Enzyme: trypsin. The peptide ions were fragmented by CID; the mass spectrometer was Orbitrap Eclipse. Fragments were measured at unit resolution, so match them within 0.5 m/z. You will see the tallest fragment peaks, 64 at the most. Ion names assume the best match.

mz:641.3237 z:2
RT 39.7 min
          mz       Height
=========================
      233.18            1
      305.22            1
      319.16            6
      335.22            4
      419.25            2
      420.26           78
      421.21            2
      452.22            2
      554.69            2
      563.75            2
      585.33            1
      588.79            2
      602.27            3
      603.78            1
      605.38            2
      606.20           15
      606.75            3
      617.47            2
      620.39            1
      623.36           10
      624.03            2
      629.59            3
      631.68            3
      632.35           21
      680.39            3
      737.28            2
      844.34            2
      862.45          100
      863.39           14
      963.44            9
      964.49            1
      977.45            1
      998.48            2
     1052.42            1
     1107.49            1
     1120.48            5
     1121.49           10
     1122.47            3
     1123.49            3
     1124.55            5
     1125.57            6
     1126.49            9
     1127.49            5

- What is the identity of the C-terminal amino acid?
  Arginine (R)

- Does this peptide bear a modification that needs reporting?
  Yes. Modification(s): a TMTpro tag on the N-terminus.

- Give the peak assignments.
  319.16 is y3; 602.27 is y6; 862.45 is y8; 420.26 is b1; 680.39 is b3; 963.44 is b6; 1107.49 is b8; 632.35 is parent-H2O 2+; 421.21 is b1 M+1; 863.39 is y8 M+1; 964.49 is b6 M+1

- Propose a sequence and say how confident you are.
  [TMTpro]-DPYGPEGSR, 98%

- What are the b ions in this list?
  b1, b3, b6 and b8.

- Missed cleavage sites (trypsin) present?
  No site was missed.

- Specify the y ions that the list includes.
  y3, y6 and y8.